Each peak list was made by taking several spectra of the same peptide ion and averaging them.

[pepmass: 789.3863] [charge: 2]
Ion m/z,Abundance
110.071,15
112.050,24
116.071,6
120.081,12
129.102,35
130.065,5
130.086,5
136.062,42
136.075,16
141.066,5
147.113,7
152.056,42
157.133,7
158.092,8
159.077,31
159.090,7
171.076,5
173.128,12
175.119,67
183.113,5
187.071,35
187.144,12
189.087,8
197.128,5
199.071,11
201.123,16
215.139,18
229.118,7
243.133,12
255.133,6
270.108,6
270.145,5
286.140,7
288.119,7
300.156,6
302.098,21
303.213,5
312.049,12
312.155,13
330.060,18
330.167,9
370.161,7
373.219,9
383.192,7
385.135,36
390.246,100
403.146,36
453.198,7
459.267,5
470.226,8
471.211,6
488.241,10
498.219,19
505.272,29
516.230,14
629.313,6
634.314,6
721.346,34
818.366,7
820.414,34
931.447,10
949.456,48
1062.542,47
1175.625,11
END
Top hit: DADTLLEVSEN[+0.9840]SKR
Est. probability: 99%
Elemental formula: C64H108N18O28; Explained intensity: 66%; Order not fixed by the main ion series: D1-A2
Peaks accounted for: y_3 390.246, y_1 175.119, y_8 949.456, y_9 1062.542, b_4-H2O 385.135, b_4 403.146, b_2 187.071, y_7 820.414, y_6 721.346, a_2 159.077, y_4 505.272, b_3 302.098, b_5-H2O 498.219, TL internal 215.139, EV-CO internal 201.123, b_5 516.230, DTL-H2O internal 312.155, LE internal 243.133, TL-CO internal 187.144, y_10 1175.625, y_4-NH3 488.241, y_8-H2O 931.447, DTL internal 330.167, y_3-NH3 373.219, y_1-NH3 158.092, ADT internal 288.119, EV internal 229.118, ADT-H2O internal 270.108, b_6 629.313, y_5 634.314, TL-H2O internal 197.128, y_2 303.213

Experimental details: The sample material stems from Escherichia coli. Fragmented using HCD.